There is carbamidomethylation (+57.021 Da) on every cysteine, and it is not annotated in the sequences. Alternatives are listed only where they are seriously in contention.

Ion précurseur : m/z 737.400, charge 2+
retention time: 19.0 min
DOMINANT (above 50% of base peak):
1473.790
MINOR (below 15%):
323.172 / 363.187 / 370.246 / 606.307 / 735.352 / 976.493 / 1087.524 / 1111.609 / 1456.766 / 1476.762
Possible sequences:
- KLQQQIESGVSEK (confidence 90%)
Modifications: none; Elemental formula: C62H108N18O23; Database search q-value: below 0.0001; Protein's organism: Flavobacterium johnsoniae; Measured neutral mass: 1472.785 Da; Residues the ladder does not order: K1-Q3, Q5-I6, S8-V10, S11-K13
Peak identities:
  363.187 y3 +SEK
  606.307 y6 +SGV
  735.352 y7 +E
  976.493 y9 +QI
  370.246 b3 +KLQ
  1111.609 b10
  1087.524 y10-NH3
  1473.790 parent

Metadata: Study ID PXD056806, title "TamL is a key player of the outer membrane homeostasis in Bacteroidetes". The sample is from Flavobacterium johnsoniae. The sample: medium: CYE medium. Proteolysis: trypsin. Instrument = timsTOF Pro.